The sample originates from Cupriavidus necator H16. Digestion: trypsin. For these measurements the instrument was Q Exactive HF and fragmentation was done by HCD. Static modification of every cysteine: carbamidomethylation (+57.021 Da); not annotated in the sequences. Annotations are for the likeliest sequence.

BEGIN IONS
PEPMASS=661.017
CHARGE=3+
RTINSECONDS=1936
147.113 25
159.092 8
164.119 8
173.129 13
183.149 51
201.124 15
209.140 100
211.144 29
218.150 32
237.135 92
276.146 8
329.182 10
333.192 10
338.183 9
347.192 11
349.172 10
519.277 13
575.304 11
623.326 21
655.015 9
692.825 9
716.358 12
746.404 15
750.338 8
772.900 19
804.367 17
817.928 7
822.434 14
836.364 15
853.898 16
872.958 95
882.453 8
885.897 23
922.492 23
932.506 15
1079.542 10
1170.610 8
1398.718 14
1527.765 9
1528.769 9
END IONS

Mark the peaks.
* 147.11 = y1
* 201.12 = y2-NH3
* 209.14 = a2
* 218.15 = y2
* 237.14 = b2
* 329.18 = y3-H2O
* 338.18 = b3
* 347.19 = y3
* 575.30 = y5
* 623.33 = y12++
* 655.02 = precursor-H2O+++
* 716.36 = y14++
* 772.90 = y15++
* 804.37 = y8
* 817.93 = b16++
* 822.43 = y16++
* 872.96 = y17++
* 882.45 = b17++
* 922.49 = y18++
* 1527.77 = y15-NH3
* 1528.77 = y15-NH3 M+1

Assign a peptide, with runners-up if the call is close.
* HVTVLADTAIRGGDLDEAK - 99%
Likely also present: NEM[Oxidation]SVNIGISDK (2+), giving y3 349.17, y5 519.28, y7 746.40, y9 932.51, y10 1079.54